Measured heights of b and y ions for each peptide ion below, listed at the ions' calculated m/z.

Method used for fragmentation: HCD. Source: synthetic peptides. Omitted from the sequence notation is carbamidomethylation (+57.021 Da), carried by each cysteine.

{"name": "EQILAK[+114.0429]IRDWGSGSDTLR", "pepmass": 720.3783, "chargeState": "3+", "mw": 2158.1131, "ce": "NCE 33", "masses": [175.12, 258.11, 288.20, 371.19, 389.25, 504.28, 591.31, 625.30, 648.33, 681.84, 735.36, 792.38, 802.91, 838.43, 894.97, 951.51, 978.46, 1093.49], "heights": [80, 320, 10, 70, 190, 10, 10, 120, 40, 230, 40, 100, 390, 959, 999, 579, 100, 40], "assignment": ["y1", "b2", "y2", "b3", "y3", "y4", "y5", "y11^2", "y6", "y12^2", "y7", "y8", "y13^2", "y14^2", "y15^2", "y16^2", "y9", "y10"]}

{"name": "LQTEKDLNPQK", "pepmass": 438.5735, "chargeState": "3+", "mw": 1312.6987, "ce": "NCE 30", "masses": [147.11, 186.62, 242.15, 275.17, 372.22, 421.74, 486.27, 536.79, 599.35, 600.34, 600.81, 714.38, 715.36, 842.47, 971.52], "heights": [517, 23, 390, 92, 930, 471, 310, 999, 241, 126, 241, 436, 253, 368, 103], "assignment": ["y1", "y3^2", "b2", "y2", "y3", "y7^2", "y4", "y9^2", "y5", "b5", "y10^2", "y6", "b6", "y7", "y8"]}

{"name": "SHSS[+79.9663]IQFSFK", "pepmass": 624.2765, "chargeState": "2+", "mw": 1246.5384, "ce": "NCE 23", "masses": [147.11, 225.10, 294.18, 312.13, 381.21, 479.13, 528.28, 580.76, 656.34, 720.27, 769.42, 867.34, 936.42, 1023.45, 1101.44], "heights": [130, 999, 110, 130, 210, 50, 200, 270, 190, 130, 130, 120, 130, 619, 90], "assignment": ["y1", "b2", "y2", "b3", "y3", "b4", "y4", "y9^2", "y5", "b6", "y6", "b7", "y7", "y8", "b9"]}